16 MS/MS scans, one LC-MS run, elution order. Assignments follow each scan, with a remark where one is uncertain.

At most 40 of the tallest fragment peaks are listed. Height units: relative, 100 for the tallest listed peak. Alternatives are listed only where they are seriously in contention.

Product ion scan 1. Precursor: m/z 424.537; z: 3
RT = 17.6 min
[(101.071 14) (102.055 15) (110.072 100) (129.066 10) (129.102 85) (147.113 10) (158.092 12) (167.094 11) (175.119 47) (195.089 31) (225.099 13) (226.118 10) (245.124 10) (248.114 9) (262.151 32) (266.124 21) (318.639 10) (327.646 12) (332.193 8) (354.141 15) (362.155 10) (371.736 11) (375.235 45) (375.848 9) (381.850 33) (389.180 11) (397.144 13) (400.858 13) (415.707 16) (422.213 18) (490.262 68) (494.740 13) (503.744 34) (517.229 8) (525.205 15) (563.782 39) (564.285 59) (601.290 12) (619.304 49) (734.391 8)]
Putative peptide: AGHGSDKEDISR (very high, 99%)
Formula: C50H82N18O21; Bond coverage: 9 of 11; Protein's organism: Mus musculus
Fragment ions: 175.119 [y1+ +R] | 262.151 [y2+ +S] | 375.235 [y3+ +I] | 490.262 [y4+ +D] | 619.304 [y5+ +E] | 503.744 [y9++] | 381.850 [y10+++ +H] | 400.858 [y11+++ +G] | 129.066 [b2+ +AG] | 266.124 [b3+ +H] | 525.205 [b6+ +GSD] | 158.092 [y1-NH3+] | 245.124 [y2-NH3+] | 601.290 [y5-H2O+] | 494.740 [y9-H2O++] | 248.114 [b3-H2O+] | 318.639 [b7-NH3++] | 101.071 [a2+] | 167.094 [internal GH-CO] | 195.089 [internal GH] | 397.144 [internal HGSD] | 102.055 [imm E] | 110.072 [imm H]

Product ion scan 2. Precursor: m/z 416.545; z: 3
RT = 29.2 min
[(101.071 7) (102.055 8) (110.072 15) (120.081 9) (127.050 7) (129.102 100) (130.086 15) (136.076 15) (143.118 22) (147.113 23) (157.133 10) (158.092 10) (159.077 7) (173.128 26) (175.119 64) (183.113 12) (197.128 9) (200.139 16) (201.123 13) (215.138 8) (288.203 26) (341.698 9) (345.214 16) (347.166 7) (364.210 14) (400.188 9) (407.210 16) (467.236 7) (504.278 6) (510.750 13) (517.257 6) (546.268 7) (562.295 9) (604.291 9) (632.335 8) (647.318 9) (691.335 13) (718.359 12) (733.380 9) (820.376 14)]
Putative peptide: [Carbamidomethyl]-VASLEESKGDR (high, 90%)
Formula: C50H86N16O21; Bond coverage: 8 of 10; Protein's organism: Mus musculus
Fragment ions: 175.119 [y1+ +R] | 347.166 [y3+ +GD] | 562.295 [y5+ +SK] | 691.335 [y6+ +E] | 820.376 [y7+ +E] | 467.236 [y8++ +L] | 510.750 [y9++ +S] | 546.268 [y10++ +A] | 158.092 [y1-NH3+] | 129.102 [a1+] | 200.139 [a2+] | 159.077 [internal AS] | 173.128 [internal SL-CO] | 183.113 [internal SL-H2O] | 201.123 [internal SL] | 102.055 [imm E]

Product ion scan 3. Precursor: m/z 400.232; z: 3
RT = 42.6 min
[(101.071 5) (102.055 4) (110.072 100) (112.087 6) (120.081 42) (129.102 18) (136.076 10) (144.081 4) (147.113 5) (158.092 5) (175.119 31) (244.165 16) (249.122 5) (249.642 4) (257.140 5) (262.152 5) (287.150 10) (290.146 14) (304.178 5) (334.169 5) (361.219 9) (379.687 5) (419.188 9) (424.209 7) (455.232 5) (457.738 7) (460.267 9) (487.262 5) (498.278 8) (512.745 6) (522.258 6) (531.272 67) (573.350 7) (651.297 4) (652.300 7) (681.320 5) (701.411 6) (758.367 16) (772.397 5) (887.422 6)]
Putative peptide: [Carbamidomethyl]-RVFLQHVSR (low, 55%)
Fragment ions: 175.119 [y1+ +R] | 262.152 [y2+ +S] | 361.219 [y3+ +V] | 498.278 [y4+ +H] | 249.642 [y4++] | 460.267 [b3+ +[Carbamidomethyl]-RVF] | 573.350 [b4+ +L] | 701.411 [b5+ +Q] | 158.092 [y1-NH3+] | 101.071 [imm Q] | 110.072 [imm H] | 112.087 [imm R-NH3] | 120.081 [imm F]

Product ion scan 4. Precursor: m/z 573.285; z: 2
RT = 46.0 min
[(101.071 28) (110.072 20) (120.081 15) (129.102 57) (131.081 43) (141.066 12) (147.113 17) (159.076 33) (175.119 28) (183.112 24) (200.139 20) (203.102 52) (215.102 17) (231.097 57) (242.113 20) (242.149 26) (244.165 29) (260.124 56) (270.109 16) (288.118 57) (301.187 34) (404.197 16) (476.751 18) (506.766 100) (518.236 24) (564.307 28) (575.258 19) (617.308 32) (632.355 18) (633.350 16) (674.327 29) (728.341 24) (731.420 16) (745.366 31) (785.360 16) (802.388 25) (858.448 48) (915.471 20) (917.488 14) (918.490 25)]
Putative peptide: [Carbamidomethyl]-TEIQVNC[Carbamidomethyl]PK (moderate, 75%); alternatively TE[Carbamidomethyl]IQVNC[Carbamidomethyl]PK (very low, 5%)
Localization is not certain.
Protein's organism: Mus musculus
Fragment ions for the leading candidate: 147.113 [y1+ +K] | 244.165 [y2+ +P] | 404.197 [y3+ +C[Carbamidomethyl]] | 518.236 [y4+ +N] | 617.308 [y5+ +V] | 745.366 [y6+ +Q] | 858.448 [y7+ +I] | 159.076 [b1+ +[Carbamidomethyl]-T] | 288.118 [b2+ +E] | 129.102 [y1-H2O+] | 728.341 [y6-NH3+] | 270.109 [b2-H2O+] | 131.081 [a1+] | 260.124 [a2+] | 101.071 [imm Q]

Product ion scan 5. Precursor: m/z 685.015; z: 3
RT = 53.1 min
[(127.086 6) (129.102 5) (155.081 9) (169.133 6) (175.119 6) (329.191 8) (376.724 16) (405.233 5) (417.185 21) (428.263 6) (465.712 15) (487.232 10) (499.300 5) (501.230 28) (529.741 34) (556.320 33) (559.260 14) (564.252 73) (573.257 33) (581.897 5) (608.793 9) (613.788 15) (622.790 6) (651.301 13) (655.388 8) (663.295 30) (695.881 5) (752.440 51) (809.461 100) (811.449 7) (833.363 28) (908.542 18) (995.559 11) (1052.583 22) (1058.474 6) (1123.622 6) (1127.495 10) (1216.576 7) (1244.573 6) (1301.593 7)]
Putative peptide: [Formyl]-HGNRGEPGPAGSVGPVGAVGPR (moderate, 80%)
Fragment ions: 175.119 [y1+ +R] | 329.191 [y3+ +GP] | 428.263 [y4+ +V] | 499.300 [y5+ +A] | 556.320 [y6+ +G] | 655.388 [y7+ +V] | 752.440 [y8+ +P] | 376.724 [y8++] | 809.461 [y9+ +G] | 405.233 [y9++] | 995.559 [y11+ +SV] | 1052.583 [y12+ +G] | 1123.622 [y13+ +A] | 833.363 [b8+] | 417.185 [b8++] | 465.712 [b9++ +P] | 501.230 [b10++ +A] | 1058.474 [b11+ +G] | 529.741 [b11++] | 573.257 [b12++ +S] | 1244.573 [b13+ +V] | 622.790 [b13++] | 1301.593 [b14+ +G] | 651.301 [b14++] | 1127.495 [b12-H2O+] | 564.252 [b12-H2O++] | 613.788 [b13-H2O++] | 1216.576 [a13+] | 127.086 [internal PG-CO] | 155.081 [internal PG]

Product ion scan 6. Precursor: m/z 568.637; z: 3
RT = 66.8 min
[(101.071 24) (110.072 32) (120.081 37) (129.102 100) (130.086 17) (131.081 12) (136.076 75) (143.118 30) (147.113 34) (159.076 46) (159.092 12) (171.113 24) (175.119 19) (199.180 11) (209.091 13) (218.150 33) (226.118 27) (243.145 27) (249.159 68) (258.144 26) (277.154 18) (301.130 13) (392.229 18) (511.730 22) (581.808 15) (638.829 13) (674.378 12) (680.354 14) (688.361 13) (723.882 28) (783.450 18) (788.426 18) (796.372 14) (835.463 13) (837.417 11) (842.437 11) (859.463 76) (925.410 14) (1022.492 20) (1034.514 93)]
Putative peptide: TGVAVNKPAE[Carbamidomethyl]FTVDAK (moderate, 65%)
Fragment ions: 147.113 [y1+ +K] | 218.150 [y2+ +A] | 680.354 [y6+] | 1034.514 [y9+ +PAE[Carbamidomethyl]] | 581.808 [y10++ +K] | 638.829 [y11++ +N] | 688.361 [y12++ +V] | 723.882 [y13++ +A] | 159.076 [b2+ +TG] | 258.144 [b3+ +V] | 129.102 [y1-H2O+] | 130.086 [y1-NH3+] | 131.081 [a2+] | 120.081 [imm F]

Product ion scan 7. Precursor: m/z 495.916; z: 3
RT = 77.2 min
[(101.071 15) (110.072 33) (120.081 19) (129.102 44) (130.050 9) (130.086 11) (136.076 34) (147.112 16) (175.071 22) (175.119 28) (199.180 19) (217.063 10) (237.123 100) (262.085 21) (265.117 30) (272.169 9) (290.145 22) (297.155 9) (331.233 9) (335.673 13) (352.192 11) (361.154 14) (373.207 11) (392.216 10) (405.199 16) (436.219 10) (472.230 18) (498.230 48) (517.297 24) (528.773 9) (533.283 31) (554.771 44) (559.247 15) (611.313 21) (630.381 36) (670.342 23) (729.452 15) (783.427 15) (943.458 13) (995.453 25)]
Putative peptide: TYIIGELHPD[Carbamidomethyl]DR (moderate, 70%)
Fragment ions: 175.119 [y1+ +R] | 290.145 [y2+ +D] | 559.247 [y4+ +PD[Carbamidomethyl]] | 405.199 [y6++ +LH] | 995.453 [y8+ +GE] | 498.230 [y8++] | 554.771 [y9++ +I] | 611.313 [y10++ +I] | 265.117 [b2+ +TY] | 237.123 [a2+] | 110.072 [imm H] | 136.076 [imm Y]

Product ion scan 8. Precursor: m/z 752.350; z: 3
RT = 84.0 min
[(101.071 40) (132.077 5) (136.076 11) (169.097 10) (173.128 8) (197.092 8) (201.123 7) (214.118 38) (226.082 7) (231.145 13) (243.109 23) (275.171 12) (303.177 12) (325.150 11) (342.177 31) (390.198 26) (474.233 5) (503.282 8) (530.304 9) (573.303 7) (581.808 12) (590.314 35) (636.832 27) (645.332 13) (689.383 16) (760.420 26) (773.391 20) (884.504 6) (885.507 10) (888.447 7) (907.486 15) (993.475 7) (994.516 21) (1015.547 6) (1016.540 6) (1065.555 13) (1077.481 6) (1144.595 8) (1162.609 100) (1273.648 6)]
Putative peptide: unknown

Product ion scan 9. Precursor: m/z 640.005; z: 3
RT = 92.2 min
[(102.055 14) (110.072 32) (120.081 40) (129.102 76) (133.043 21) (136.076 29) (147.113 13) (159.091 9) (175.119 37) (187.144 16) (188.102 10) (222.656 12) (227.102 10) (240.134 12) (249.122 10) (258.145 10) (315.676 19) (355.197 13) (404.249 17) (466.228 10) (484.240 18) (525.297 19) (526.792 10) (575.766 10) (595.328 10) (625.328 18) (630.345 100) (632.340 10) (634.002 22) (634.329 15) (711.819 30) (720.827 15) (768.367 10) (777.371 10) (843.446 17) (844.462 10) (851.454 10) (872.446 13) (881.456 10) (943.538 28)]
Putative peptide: [Carbamidomethyl]-SAEIRDAETTLTELRR (very low, 15%); alternatively SAE[Carbamidomethyl]IRDAETTLTELRR (very low, 10%); alternatively SAEIRD[Carbamidomethyl]AETTLTELRR (very low, 10%)
Localization is not certain.
Fragment ions for the leading candidate: 175.119 [y1+ +R] | 222.656 [y3++ +LR] | 595.328 [y10++] | 525.297 [y13+++ +IRD] | 872.446 [b15++] | 843.446 [y14-NH3++] | 188.102 [a2+] | 634.002 [precursor-H2O+++] | 634.329 [precursor-NH3+++] | 102.055 [imm E]

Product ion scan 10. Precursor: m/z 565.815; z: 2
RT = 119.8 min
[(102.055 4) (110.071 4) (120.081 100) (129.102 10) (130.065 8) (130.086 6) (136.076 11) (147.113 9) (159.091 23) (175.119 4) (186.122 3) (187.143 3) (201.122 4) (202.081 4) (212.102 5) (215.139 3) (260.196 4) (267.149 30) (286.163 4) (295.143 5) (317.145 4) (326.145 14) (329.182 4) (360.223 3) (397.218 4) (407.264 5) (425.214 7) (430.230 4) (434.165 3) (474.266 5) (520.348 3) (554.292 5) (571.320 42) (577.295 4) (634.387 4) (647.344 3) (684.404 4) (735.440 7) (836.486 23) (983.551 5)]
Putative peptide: FFTTNLFLK (very high, 99%)
Formula: C57H83N11O13; Bond coverage: 8 of 8; Protein's organism: Mus musculus
Fragment ions: 147.113 [y1+ +K] | 260.196 [y2+ +L] | 407.264 [y3+ +F] | 520.348 [y4+ +L] | 634.387 [y5+ +N] | 735.440 [y6+ +T] | 836.486 [y7+ +T] | 983.551 [y8+ +F] | 295.143 [b2+ +FF] | 129.102 [y1-H2O+] | 130.086 [y1-NH3+] | 267.149 [a2+] | 317.145 [internal TTN] | 329.182 [internal TNL] | 430.230 [internal TTNL] | 120.081 [imm F]

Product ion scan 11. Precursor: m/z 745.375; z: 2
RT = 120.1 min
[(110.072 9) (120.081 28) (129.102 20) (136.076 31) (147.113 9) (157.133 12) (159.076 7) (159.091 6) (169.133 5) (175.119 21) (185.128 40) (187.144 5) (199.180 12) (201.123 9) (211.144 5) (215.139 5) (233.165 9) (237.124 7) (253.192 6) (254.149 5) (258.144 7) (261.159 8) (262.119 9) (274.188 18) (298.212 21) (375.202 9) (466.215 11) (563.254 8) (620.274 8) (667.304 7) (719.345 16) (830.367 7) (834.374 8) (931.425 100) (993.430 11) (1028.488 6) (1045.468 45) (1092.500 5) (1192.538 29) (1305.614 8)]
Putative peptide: LALFNPDVSWD[Carbamidomethyl]R (moderate, 70%)
Fragment ions: 175.119 [y1+ +R] | 620.274 [y4+ +SWD[Carbamidomethyl]] | 719.345 [y5+ +V] | 834.374 [y6+ +D] | 931.425 [y7+ +P] | 466.215 [y7++] | 1045.468 [y8+ +N] | 1192.538 [y9+ +F] | 1305.614 [y10+ +L] | 185.128 [b2+ +LA] | 298.212 [b3+ +L] | 157.133 [a2+] | 233.165 [internal LF-CO] | 261.159 [internal LF] | 262.119 [internal FN] | 375.202 [internal LFN] | 120.081 [imm F] | 159.091 [imm W]

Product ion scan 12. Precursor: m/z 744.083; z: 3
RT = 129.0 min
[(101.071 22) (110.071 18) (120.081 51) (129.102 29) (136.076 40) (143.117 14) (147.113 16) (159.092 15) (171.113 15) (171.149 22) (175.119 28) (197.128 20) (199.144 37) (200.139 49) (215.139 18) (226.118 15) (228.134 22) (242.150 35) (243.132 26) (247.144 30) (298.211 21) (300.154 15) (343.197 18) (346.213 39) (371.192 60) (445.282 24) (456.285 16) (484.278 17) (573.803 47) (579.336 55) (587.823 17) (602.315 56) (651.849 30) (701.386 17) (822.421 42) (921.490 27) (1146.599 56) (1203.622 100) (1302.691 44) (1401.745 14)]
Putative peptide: AGIEIFVVVVGPQVNEPH[Carbamidomethyl]IR (moderate, 70%)
Fragment ions: 175.119 [y1+ +R] | 579.336 [y4+ +PH[Carbamidomethyl]I] | 822.421 [y6+ +NE] | 921.490 [y7+ +V] | 1146.599 [y9+ +PQ] | 573.803 [y9++] | 1203.622 [y10+ +G] | 602.315 [y10++] | 1302.691 [y11+ +V] | 651.849 [y11++] | 701.386 [y12++ +V] | 242.150 [b3+ +AGI] | 371.192 [b4+ +E] | 484.278 [b5+ +I] | 101.071 [a2+] | 343.197 [a4+] | 456.285 [a5+] | 143.117 [internal GI-CO] | 171.113 [internal GI] | 171.149 [internal VV-CO] | 199.144 [internal VV] | 200.139 [internal QV-CO] | 215.139 [internal IE-CO] | 226.118 [internal PQ] | 228.134 [internal QV] | 243.132 [internal IE] | 247.144 [internal FV] | 298.211 [internal VVV] | 300.154 [internal GIE] | 346.213 [internal FVV] | 445.282 [internal FVVV] | 110.071 [imm H] | 120.081 [imm F]

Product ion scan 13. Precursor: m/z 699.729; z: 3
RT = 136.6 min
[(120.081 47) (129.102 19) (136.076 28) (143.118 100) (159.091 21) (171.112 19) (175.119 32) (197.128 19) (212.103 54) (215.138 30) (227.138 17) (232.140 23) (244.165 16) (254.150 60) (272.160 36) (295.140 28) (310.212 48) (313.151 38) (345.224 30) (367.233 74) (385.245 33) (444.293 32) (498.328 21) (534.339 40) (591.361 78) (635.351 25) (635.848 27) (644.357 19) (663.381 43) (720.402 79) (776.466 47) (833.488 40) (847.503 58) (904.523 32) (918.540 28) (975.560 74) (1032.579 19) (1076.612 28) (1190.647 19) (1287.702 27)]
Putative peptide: no peptide assigned

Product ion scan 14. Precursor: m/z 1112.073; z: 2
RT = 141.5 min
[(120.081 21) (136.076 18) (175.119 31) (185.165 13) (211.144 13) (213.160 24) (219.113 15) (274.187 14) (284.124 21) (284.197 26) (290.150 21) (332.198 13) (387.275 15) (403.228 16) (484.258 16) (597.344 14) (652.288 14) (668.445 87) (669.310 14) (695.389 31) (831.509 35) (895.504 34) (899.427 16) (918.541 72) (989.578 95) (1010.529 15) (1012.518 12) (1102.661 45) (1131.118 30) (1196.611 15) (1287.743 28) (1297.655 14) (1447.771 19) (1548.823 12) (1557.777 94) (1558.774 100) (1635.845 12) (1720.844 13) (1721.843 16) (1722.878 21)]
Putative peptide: VLAFAYPYTWDSLPIFYR isolated at M+1 (very high, 99%)
Formula: C112H152N22O26; Bond coverage: 10 of 17; Protein's organism: Mus musculus
Fragment ions: 175.119 [y1+ +R] | 695.389 [y5+] | 895.504 [y7+ +SL] | 1010.529 [y8+ +D] | 1196.611 [y9+ +W] | 1297.655 [y10+ +T] | 1557.777 [y12+ +PY] | 1720.844 [y13+ +Y] | 213.160 [b2+ +VL] | 284.197 [b3+ +A] | 185.165 [a2+] | 290.150 [internal AFA] | 332.198 [internal LAF] | 120.081 [imm F] | 136.076 [imm Y] | 1558.774 [y12+ isotope] | 1721.843 [y13+ isotope]

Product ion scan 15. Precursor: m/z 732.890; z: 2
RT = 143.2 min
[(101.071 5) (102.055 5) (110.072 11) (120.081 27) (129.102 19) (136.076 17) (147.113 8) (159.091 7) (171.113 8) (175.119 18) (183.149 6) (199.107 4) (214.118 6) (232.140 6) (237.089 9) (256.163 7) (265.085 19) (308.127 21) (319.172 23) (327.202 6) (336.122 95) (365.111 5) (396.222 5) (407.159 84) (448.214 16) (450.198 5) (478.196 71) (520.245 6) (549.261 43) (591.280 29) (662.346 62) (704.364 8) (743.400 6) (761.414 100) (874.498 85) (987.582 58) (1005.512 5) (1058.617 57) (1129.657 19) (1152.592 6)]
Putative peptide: C[Trioxidation]LAAALIVLTESGR (high, 85%)
Formula: C61H109N17O22S; Bond coverage: 12 of 13; Protein's organism: Mus musculus
Fragment ions: 175.119 [y1+ +R] | 232.140 [y2+ +G] | 319.172 [y3+ +S] | 448.214 [y4+ +E] | 549.261 [y5+ +T] | 662.346 [y6+ +L] | 761.414 [y7+ +V] | 874.498 [y8+ +I] | 987.582 [y9+ +L] | 1058.617 [y10+ +A] | 1129.657 [y11+ +A] | 265.085 [b2+ +C[Trioxidation]L] | 336.122 [b3+ +A] | 407.159 [b4+ +A] | 478.196 [b5+ +A] | 591.280 [b6+ +L] | 704.364 [b7+ +I] | 743.400 [y7-H2O+] | 237.089 [a2+] | 308.127 [a3+] | 450.198 [a5+] | 214.118 [internal AAA] | 256.163 [internal LAA] | 327.202 [internal LAAA] | 102.055 [imm E]

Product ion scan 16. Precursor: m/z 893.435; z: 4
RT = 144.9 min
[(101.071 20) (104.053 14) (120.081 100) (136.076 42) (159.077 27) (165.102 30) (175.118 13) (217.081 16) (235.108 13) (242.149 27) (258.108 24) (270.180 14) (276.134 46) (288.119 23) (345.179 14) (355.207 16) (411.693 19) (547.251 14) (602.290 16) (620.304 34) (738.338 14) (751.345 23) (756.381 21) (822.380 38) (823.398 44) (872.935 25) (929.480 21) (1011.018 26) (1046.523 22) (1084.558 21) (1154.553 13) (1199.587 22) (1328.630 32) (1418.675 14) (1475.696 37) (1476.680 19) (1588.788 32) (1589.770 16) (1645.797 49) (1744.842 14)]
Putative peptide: FQSSAVMALQEASEAYLVGLFEDTNLC[Carbamidomethyl]AIH[Carbamidomethyl]AK (low, 40%)
Fragment ions: 756.381 [y6+] | 1084.558 [y9+ +TNL] | 1199.587 [y10+ +D] | 1328.630 [y11+ +E] | 1475.696 [y12+ +F] | 738.338 [y12++] | 1588.788 [y13+ +L] | 1645.797 [y14+ +G] | 823.398 [y14++] | 1744.842 [y15+ +V] | 872.935 [y15++] | 929.480 [y16++ +L] | 1011.018 [y17++ +Y] | 1046.523 [y18++ +A] | 1154.553 [y20++ +SE] | 276.134 [b2+ +FQ] | 620.304 [b6+] | 751.345 [b7+ +M] | 822.380 [b8+ +A] | 602.290 [b6-H2O+] | 159.077 [internal SA] | 217.081 [internal SE] | 235.108 [internal AY] | 242.149 [internal LQ] | 258.108 [internal QE] | 270.180 [internal LVG] | 288.119 [internal EAS] | 345.179 [internal SSAV] | 101.071 [imm Q] | 104.053 [imm M] | 120.081 [imm F] | 136.076 [imm Y]

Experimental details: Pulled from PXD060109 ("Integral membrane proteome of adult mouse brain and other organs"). Origin (species): Mus musculus. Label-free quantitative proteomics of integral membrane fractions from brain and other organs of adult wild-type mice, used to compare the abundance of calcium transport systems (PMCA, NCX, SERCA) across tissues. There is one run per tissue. Enzymatic digestion was performed using trypsin.